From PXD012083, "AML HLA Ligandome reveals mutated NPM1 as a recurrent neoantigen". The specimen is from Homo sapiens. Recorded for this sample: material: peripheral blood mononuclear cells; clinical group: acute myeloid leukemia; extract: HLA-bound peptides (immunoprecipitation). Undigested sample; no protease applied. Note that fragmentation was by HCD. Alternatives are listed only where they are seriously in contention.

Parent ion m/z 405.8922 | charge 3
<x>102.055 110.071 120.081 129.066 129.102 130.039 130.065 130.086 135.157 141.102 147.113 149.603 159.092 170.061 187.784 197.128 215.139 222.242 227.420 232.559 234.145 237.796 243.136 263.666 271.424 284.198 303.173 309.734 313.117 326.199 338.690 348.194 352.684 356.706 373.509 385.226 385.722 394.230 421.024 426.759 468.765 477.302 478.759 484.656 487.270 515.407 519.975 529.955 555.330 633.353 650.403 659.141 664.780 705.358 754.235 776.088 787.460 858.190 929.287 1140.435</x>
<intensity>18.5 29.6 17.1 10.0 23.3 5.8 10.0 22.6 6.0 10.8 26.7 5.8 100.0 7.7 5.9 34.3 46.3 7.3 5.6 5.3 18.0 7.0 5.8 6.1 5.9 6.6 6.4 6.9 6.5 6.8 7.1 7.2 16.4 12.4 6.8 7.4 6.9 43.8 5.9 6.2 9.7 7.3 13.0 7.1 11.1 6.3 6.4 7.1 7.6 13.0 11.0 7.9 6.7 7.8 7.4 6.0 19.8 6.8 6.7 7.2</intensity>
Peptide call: EIWHRFLSK - confident, 99%
Modified residues: none; Monoisotopic mass: 1214.6560 Da; Mass error: -1.0 ppm; Explained intensity: 59%; Bond coverage: 5 of 8; Source protein: GTPase IMAP family member 7 (GIMAP7, Q8NHV1); Species: Homo sapiens; Stretches of unproven order: E1-I2, R5-L7
Peaks accounted for: 159.092 immonium W, 215.139 a2, 394.230 y6++, 110.071 immonium H, 147.113 y1, 129.102 y1-H2O, 130.086 y1-NH3, 787.460 y6, 102.055 a1, 234.145 y2, 120.081 immonium F, 352.684 b5-H2O++, 478.759 y7-NH3++, 487.270 y7++, 650.403 y5, 705.358 b5-NH3, 385.226 y6-H2O++, 348.194 int(FLS), 385.722 y6-NH3++, 243.136 b2